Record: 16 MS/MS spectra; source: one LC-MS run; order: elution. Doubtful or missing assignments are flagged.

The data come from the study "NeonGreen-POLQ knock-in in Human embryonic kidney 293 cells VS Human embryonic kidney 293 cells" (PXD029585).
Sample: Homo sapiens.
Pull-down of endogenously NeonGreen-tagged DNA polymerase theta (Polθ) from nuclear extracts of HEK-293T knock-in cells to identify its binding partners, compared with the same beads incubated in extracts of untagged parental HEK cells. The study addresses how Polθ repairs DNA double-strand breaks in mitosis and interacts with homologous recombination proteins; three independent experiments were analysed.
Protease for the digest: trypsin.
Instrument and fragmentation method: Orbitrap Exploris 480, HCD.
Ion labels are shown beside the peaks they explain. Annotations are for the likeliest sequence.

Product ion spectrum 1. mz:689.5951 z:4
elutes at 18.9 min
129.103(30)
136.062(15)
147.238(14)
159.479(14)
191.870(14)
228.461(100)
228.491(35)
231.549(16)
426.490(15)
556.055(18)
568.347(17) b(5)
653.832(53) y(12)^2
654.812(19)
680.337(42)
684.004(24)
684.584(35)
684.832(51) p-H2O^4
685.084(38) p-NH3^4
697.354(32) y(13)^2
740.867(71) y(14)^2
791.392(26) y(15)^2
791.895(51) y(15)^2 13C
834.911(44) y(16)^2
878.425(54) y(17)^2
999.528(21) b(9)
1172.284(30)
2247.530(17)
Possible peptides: {"ALRVQQSSESSTSSPSQHEATPGARR isolated at M+1": 0.90}

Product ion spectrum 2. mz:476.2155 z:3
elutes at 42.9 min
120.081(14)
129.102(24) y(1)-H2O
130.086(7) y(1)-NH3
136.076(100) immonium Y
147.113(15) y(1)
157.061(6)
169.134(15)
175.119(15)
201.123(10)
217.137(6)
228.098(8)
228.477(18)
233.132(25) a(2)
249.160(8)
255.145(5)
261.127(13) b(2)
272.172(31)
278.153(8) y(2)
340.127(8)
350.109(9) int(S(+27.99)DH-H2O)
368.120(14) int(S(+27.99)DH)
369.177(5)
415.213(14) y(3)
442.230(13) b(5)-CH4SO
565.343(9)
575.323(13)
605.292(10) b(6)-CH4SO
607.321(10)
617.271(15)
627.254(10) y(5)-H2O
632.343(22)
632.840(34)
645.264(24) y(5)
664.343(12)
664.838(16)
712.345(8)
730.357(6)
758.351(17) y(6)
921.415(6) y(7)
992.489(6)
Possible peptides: {"M(+15.99)LSSAYIS(+27.99)DHMK": 0.80}

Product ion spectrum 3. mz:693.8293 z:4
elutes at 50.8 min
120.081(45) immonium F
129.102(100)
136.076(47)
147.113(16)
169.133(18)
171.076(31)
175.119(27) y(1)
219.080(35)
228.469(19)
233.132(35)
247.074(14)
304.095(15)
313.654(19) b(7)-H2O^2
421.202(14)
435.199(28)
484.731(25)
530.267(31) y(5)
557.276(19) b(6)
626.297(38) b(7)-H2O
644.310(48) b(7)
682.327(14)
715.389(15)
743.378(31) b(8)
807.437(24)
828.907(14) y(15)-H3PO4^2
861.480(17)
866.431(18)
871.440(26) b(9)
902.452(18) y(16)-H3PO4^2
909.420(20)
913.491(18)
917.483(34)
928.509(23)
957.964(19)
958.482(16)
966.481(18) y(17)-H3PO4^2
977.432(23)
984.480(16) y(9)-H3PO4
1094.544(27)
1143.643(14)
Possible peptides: {"TRGGGQSVQFTDIETLKQES(+79.97)PNGSR": 0.85}

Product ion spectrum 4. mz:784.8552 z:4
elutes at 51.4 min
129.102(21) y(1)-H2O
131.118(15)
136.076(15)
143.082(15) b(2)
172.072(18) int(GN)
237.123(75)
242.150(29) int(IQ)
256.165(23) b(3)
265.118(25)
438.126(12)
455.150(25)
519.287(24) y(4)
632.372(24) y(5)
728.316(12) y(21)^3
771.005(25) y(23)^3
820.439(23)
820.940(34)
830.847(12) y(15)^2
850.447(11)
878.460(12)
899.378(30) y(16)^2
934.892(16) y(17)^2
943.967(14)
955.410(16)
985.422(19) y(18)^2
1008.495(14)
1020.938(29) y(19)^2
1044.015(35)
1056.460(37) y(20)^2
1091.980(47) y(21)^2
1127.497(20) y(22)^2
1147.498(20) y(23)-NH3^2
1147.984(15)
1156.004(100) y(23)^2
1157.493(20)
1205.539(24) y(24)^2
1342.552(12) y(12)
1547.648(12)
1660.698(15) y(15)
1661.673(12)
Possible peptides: {"AAIQGNGDVGAAAATAHNGFSCS(-18.01)NCSM(+15.99)LSERK": 0.15, "AAIQGNGDVGAAAATAHNGFS(-18.01)CSNCSM(+15.99)LSERK": 0.15, "AAIQGNGDVGAAAATAHNGFSCSNCS(-18.01)M(+15.99)LSERK": 0.10}
The fragments leave the site open.

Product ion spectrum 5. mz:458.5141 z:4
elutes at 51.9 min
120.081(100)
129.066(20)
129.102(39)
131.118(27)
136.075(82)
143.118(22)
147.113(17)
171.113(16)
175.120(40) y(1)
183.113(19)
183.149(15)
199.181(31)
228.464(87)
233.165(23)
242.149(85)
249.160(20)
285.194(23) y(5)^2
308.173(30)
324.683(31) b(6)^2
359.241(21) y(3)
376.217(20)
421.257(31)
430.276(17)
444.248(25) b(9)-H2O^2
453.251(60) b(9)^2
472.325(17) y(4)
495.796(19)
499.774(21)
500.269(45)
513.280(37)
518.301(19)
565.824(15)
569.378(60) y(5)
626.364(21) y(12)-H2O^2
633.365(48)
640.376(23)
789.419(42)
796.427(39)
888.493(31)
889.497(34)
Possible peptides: {"RGIPHSLSGLQDPIIAR isolated at M+1": 0.90}

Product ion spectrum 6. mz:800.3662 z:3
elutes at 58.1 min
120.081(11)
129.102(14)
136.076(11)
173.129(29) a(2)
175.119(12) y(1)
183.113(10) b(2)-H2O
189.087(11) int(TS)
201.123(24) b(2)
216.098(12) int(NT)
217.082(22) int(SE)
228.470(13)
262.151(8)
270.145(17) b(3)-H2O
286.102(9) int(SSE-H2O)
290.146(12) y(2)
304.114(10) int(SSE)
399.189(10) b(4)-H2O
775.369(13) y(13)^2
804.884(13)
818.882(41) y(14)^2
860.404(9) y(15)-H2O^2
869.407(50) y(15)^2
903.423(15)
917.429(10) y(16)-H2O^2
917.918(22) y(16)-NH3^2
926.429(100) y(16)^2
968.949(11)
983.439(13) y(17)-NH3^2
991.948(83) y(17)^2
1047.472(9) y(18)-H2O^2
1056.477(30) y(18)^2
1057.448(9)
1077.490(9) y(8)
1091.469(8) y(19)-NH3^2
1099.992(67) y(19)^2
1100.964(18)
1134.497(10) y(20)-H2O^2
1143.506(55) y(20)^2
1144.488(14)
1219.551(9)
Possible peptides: {"LSSEMNTSTVNSAREELMES(+27.99)R": 0.50, "LSSEMNTSTVNS(+27.99)AREELMESR": 0.20, "LSSEMNTST(+27.99)VNSAREELMESR": 0.10}
The fragments leave the site open.

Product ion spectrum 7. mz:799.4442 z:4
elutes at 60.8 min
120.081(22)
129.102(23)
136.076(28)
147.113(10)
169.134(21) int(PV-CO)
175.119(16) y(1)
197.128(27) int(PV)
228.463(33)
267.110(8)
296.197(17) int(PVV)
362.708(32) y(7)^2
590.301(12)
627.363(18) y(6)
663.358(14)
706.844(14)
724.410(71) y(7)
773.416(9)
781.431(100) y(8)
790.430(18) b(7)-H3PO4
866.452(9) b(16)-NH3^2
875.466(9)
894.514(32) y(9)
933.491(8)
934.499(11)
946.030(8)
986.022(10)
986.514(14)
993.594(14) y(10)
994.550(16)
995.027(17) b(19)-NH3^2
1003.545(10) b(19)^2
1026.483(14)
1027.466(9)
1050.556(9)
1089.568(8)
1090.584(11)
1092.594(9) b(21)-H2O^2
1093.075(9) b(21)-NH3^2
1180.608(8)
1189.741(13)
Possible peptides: {"QTHLRAT(+79.97)PTKAPAPVVLGSPVVLGPPVGQAR": 0.45, "QTHLRATPTKAPAPVVLGS(+79.97)PVVLGPPVGQAR": 0.30, "QT(+79.97)HLRATPTKAPAPVVLGSPVVLGPPVGQAR": 0.10}
The fragments leave the site open.

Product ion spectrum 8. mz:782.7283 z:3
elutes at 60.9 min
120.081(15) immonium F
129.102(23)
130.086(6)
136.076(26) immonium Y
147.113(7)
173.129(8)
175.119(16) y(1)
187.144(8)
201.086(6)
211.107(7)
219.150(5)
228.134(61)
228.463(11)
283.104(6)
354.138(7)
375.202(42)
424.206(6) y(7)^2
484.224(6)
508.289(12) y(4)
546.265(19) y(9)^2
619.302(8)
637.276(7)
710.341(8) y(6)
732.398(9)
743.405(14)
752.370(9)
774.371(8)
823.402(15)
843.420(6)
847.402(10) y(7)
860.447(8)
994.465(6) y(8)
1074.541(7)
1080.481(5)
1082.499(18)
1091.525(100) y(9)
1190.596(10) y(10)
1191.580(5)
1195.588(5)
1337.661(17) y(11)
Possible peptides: {"SFRDFKVQ(+0.98)FVPFHSDLGYR": 0.75, "SFRDFKVQFVPFHSDLGYR isolated at M+1": 0.15}
A deamidated peptide is hard to tell from a heavier isotope of the unmodified one.

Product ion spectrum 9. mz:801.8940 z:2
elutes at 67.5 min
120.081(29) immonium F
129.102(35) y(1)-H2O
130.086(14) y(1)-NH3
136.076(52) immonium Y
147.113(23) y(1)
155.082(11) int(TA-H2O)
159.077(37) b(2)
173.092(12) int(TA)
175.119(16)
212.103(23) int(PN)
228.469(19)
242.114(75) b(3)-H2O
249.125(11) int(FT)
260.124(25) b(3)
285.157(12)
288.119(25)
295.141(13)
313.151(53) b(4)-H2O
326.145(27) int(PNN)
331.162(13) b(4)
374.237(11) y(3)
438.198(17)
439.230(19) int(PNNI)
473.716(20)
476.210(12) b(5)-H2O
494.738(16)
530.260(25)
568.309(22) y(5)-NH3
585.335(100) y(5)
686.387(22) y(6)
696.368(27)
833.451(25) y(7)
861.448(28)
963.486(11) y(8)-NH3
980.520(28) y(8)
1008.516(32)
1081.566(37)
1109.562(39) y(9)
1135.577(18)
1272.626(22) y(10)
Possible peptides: {"TGTAYT(+27.99)FFTPNNIK": 0.85}

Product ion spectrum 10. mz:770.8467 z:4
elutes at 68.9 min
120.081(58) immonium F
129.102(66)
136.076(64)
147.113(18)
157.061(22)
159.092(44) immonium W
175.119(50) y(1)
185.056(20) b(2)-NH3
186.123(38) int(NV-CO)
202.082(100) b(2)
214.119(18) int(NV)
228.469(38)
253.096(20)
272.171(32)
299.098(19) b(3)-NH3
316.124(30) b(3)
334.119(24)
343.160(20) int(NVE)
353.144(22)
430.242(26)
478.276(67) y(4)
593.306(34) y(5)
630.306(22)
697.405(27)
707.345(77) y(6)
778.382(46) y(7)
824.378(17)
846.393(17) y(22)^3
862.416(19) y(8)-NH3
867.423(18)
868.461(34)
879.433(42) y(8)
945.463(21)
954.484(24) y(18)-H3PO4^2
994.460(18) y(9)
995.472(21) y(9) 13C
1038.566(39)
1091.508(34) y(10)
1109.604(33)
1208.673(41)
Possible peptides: {"SNNVEMDWVLKHTGPNS(+79.97)PDTANDGFVR": 0.70, "SNNVEMDWVLKHT(+79.97)GPNSPDTANDGFVR": 0.15}
The fragments leave the site open.

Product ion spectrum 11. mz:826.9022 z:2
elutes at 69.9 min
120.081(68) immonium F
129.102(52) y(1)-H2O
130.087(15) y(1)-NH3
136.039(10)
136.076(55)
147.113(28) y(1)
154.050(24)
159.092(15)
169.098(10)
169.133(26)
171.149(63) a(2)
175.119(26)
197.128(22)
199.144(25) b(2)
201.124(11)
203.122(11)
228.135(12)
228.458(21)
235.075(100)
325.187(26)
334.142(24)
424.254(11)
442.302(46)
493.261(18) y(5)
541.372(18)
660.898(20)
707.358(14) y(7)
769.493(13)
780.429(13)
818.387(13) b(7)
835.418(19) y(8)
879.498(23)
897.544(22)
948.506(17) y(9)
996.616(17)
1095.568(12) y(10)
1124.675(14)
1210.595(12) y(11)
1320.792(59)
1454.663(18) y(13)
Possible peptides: {"VVS(+27.99)EDFLQDVSASTK": 0.90}

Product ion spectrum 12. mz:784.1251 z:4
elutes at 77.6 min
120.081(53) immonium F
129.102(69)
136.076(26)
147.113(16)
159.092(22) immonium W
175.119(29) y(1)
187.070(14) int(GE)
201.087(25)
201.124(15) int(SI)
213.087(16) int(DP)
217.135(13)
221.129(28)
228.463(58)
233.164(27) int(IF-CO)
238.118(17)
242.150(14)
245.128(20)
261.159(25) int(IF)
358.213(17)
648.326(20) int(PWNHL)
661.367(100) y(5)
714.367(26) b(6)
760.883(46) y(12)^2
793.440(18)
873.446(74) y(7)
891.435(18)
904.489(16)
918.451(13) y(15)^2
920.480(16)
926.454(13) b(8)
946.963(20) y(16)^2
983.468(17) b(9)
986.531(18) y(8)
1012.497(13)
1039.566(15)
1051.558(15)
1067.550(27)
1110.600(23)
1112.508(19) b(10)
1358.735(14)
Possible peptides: {"VKLEEDPDGEEGS(+27.99)SIPWNHLPDPEIFR": 0.20, "VKLEEDPDGEEGSS(+27.99)IPWNHLPDPEIFR": 0.20}
The fragments leave the site open.

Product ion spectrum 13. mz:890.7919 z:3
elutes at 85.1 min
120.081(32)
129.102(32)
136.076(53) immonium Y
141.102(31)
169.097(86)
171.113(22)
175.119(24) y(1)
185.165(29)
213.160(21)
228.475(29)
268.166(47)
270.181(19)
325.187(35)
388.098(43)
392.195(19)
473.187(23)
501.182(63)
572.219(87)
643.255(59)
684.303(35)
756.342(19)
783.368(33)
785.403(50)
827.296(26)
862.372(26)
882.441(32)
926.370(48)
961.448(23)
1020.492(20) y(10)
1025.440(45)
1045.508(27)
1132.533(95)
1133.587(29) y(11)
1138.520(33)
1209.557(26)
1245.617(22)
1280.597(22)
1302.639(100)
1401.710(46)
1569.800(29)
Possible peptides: {"LQSSSVTLYISEVQLNTMAGASVNR isolated at M+2": 0.50}

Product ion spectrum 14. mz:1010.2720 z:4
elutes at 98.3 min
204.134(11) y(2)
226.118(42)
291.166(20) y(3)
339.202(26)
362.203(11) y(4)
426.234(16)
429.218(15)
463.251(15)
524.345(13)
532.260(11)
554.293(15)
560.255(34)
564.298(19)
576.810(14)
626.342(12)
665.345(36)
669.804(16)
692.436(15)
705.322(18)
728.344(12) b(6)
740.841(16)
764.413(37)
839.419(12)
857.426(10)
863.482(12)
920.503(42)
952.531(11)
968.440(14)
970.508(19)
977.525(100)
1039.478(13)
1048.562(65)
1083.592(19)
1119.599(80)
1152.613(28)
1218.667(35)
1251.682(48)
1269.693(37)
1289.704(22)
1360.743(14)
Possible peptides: {"CPELREPLLAHVRSFTPHQQAHIPN(+0.98)SIM(+15.99)TILEASGK": 0.35, "CPELREPLLAHVRSFTPHQQ(+0.98)AHIPNSIM(+15.99)TILEASGK": 0.10, "CPELREPLLAHVRSFTPHQ(+0.98)QAHIPNSIM(+15.99)TILEASGK": 0.10}

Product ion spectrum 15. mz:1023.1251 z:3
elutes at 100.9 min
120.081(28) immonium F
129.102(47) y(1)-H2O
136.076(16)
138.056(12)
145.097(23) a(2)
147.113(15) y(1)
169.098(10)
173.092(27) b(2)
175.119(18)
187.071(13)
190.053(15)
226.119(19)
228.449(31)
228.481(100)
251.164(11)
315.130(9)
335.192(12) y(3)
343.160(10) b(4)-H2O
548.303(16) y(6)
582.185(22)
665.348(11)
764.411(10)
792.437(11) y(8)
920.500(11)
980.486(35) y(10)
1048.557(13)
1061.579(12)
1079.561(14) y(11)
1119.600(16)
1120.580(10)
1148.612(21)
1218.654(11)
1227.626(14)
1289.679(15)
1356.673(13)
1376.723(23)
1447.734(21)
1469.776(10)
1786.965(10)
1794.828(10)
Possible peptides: {"TASTM(+15.99)ENDEESVKEASDFVGMMLAAATSK isolated at M+1": 0.90}

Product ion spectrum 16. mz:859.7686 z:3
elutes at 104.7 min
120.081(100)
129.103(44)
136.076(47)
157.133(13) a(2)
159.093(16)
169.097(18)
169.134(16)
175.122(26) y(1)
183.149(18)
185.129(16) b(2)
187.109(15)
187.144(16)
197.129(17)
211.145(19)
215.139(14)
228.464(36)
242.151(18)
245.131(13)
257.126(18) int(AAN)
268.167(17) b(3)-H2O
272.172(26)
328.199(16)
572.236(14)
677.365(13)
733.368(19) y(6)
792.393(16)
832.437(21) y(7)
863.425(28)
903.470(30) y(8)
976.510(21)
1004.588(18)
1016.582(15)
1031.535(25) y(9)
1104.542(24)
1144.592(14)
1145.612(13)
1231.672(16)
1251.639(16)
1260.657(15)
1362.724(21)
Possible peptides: {"IATLDMSSDQIAANLQAVINEVCR isolated at M+2": 0.90}